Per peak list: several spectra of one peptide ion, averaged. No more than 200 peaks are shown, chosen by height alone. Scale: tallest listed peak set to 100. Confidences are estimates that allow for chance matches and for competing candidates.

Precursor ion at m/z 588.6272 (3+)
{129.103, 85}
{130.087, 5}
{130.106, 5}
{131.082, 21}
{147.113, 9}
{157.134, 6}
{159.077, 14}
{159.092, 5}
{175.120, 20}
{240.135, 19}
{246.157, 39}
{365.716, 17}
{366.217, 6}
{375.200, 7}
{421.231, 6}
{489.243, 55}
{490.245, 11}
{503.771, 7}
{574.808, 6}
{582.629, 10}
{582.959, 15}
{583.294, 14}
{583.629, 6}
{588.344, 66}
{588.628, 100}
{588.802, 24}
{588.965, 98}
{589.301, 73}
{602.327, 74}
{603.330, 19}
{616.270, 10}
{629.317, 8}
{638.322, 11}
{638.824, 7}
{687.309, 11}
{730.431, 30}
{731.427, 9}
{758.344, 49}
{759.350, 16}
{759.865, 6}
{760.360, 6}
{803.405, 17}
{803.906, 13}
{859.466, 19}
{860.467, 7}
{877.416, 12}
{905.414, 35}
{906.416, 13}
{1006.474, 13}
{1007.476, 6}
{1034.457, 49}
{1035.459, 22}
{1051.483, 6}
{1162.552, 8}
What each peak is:
m/z 131.082: a2
m/z 159.077: b2
m/z 175.120: y1
m/z 246.157: y2
m/z 365.716: y6++
m/z 366.217: y6++ 13C
m/z 375.200: y3
m/z 421.231: y7-H2O++
m/z 489.243: y4
m/z 490.245: y4 13C
m/z 503.771: y8++
m/z 574.808: y10++
m/z 582.629: parent-H2O+++
m/z 582.959: parent-NH3+++
m/z 583.294: parent-NH3+++ 13C
m/z 583.629: parent-NH3+++ 13C2
m/z 588.628: parent+++
m/z 588.965: parent+++ 13C
m/z 589.301: parent+++ 13C2
m/z 602.327: y5
m/z 603.330: y5 13C
m/z 616.270: b6
m/z 629.317: b12-H2O++
m/z 638.322: b12++
m/z 638.824: b12++ 13C
m/z 687.309: b7
m/z 758.344: b8
m/z 759.350: b8 13C
m/z 759.865: b14++
m/z 760.360: b14++ 13C
m/z 803.405: y14++
m/z 803.906: y14++ 13C
m/z 859.466: y7
m/z 860.467: y7 13C
m/z 877.416: a9
m/z 905.414: b9
m/z 906.416: b9 13C
m/z 1006.474: a10
m/z 1007.476: a10 13C
m/z 1034.457: b10
m/z 1035.459: b10 13C
m/z 1162.552: b11
Assignment: SAADRDAAFEKINEAR, 99%
Calculated monoisotopic mass: 1762.8598 Da; Intensity explained: 78%; Bond coverage: 11 of 15; Protein match: Outer membrane protein TolC (tolC, P02930); Protein positions: 42-57; Taxon: Escherichia coli; Residues whose order the peaks leave open: S1-A2, A3-D6

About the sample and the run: This one is from Escherichia coli. Fragmentation | HCD.